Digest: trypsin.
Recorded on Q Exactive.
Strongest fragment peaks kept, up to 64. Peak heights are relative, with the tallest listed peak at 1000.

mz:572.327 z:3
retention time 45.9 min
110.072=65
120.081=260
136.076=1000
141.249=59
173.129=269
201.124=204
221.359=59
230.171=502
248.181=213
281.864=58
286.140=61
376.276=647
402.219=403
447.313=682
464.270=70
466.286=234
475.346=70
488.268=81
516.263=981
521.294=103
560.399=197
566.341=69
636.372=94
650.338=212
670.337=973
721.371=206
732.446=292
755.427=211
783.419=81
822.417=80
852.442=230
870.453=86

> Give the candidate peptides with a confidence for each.
(tmt)-GDNPGISIGDIAK(tmt) (prob. 99%)

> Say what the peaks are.
y1	376.276
y2	447.313
y3	560.399
y5	732.446
b2	402.219
b3	516.263
b5	670.337
b6	783.419
b7	870.453
b7-H2O	852.442
a3	488.268
a6	755.427
internal IS-CO	173.129
internal IS	201.124
internal IGD	286.140
cleaved tag	230.171